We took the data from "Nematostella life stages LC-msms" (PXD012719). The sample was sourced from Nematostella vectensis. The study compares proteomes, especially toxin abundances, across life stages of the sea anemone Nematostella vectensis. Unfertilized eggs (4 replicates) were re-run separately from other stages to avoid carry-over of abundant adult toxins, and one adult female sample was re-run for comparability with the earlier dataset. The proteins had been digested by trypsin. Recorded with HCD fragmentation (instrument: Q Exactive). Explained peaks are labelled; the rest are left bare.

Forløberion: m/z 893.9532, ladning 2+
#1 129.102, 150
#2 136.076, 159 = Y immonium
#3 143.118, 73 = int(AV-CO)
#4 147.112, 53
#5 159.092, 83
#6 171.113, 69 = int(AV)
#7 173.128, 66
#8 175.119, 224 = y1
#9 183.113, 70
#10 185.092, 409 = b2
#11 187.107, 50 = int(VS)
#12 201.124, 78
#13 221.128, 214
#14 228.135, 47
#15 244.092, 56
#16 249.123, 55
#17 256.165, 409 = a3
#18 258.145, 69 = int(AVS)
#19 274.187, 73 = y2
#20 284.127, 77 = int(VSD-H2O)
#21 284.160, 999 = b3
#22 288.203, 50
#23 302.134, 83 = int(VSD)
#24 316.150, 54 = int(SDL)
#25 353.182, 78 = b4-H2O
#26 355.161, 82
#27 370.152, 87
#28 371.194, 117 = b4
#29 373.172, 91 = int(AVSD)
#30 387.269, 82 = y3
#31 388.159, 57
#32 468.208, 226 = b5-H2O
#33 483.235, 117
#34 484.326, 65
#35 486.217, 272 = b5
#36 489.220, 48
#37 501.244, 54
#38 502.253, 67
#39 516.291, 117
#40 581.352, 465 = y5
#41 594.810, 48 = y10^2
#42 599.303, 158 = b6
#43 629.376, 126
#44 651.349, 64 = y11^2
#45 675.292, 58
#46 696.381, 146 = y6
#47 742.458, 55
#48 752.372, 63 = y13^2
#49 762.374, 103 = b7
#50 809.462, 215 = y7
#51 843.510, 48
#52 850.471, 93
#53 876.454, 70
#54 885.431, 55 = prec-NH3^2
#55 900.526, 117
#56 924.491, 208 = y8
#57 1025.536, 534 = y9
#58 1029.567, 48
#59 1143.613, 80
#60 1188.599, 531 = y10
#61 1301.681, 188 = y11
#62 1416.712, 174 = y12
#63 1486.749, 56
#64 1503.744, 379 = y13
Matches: {"(+42.01)-AAVSDLYTDLDGHLVR": "99%"}
Chemical formula: C78H123N21O27
Calculated monoisotopic mass: 1785.8897 Da
Cleavages seen: 13 of 15
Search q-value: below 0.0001
Species: Nematostella vectensis
Neutral mass: 1785.892 Da
Residues whose order the peaks leave open: A1-A2, G12-H13